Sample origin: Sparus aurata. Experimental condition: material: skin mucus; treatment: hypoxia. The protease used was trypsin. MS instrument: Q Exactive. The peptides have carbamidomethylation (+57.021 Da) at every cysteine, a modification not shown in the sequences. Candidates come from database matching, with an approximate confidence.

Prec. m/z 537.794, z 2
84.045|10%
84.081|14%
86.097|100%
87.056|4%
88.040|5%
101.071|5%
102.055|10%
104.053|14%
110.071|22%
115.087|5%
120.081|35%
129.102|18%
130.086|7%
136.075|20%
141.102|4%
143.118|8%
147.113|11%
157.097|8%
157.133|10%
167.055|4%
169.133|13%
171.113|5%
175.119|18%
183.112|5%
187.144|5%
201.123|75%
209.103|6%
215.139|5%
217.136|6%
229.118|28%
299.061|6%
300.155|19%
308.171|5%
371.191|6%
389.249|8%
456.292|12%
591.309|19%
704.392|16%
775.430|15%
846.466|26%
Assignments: 175.12 y1, 389.25 y3, 591.31 y5, 704.39 y6, 775.43 y7, 846.47 y8, 229.12 b2, 300.16 b3, 371.19 b4, 88.04 a1, 201.12 a2, 187.14 internal-TI-CO, 215.14 internal-TI, 86.10 immonium L/I
Best candidate: DIAALSDTIR
Est. probability: 99%
Other possibilities: -
Modifications: none; Calculated monoisotopic mass: 1073.5717 Da; Backbone bonds with an ion: 6 of 9